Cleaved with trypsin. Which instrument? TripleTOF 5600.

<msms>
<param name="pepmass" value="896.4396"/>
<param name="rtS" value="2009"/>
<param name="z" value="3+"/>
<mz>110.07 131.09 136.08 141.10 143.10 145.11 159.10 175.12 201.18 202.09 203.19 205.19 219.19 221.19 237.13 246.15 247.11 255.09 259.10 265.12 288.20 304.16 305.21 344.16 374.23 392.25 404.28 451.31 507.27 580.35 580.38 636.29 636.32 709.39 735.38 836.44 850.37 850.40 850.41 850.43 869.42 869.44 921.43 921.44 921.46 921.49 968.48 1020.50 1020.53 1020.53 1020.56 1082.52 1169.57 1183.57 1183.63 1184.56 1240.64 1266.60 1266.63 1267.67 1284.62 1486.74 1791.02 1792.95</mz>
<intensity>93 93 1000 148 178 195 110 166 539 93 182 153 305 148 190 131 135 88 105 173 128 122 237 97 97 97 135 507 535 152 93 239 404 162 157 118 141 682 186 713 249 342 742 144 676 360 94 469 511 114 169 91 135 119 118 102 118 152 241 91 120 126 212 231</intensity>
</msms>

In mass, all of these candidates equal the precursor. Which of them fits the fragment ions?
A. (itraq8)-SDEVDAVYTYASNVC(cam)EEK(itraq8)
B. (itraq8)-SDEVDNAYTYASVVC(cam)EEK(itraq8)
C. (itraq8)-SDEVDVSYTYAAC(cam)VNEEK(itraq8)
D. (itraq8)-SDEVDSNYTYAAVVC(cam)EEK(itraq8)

Option: A; peptide: (itraq8)-SDEVDAVYTYASNVC(cam)EEK(itraq8). Ion matches (b and y): 15 for A, 9 for B, 8 for C and 9 for D.

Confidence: secure
Annotation: {"136.08": "immonium Y", "305.21": "intact tag", "392.25": "b1", "451.31": "y1", "507.27": "b2", "580.35": "y2", "636.32": "b3", "709.39": "y3", "735.38": "b4", "850.41": "b5", "869.44": "y4", "921.44": "b6", "1020.53": "b7", "1082.52": "y16-NH3^2+", "1169.57": "y7", "1183.57": "b8", "1240.64": "y8", "1266.63": "b9-H2O", "1284.62": "b9", "1486.74": "y10-H2O"}